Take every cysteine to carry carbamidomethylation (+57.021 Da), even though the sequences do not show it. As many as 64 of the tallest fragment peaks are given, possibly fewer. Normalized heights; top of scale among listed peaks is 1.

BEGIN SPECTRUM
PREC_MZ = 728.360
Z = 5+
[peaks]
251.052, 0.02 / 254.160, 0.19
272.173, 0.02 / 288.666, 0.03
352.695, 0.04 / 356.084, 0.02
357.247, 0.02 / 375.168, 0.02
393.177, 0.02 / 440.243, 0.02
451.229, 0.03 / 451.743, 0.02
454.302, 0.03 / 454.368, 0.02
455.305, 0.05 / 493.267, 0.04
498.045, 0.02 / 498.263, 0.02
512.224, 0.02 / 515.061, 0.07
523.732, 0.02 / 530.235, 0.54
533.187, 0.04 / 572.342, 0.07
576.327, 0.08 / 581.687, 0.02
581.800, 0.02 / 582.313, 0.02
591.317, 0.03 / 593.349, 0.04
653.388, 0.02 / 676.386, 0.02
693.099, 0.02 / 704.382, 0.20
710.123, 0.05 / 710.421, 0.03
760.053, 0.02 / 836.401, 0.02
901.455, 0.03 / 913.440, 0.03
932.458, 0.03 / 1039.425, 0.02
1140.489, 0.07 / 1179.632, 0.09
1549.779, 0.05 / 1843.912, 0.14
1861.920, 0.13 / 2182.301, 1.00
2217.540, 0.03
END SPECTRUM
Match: PRPPQQPTTEGGDGETKPSQGPTDGSRPEPQRPR, probability 90%
Modified residues: none
Monoisotopic mass: 3636.7629 Da
Explained intensity: 32%
Cleavages seen: 11 of 33
Protein's organism: Mus musculus
Peak labels:
254.160 → b2
272.173 → y2
288.666 → b5++
352.695 → b6++
440.243 → y7++
451.229 → int PPQQ
451.743 → b8++
493.267 → b9-H2O++
498.263 → y13+++
576.327 → b5
581.800 → y10-NH3++
653.388 → y5
676.386 → a6
704.382 → b6
1179.632 → y10
1549.779 → y14
1843.912 → y17-H2O
1861.920 → y17

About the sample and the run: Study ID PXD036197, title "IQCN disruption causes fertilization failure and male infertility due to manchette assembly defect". Organism of origin: Mus musculus. Sample details: strain: C57BL/6J; material: testis; time: 8 weeks of age; extract: calmodulin immunoprecipitation eluate. Proteins were proteolysed with trypsin. MS used: Q Exactive HF. Where isotope peaks gave a fragment's charge, it was converted to its singly charged m/z.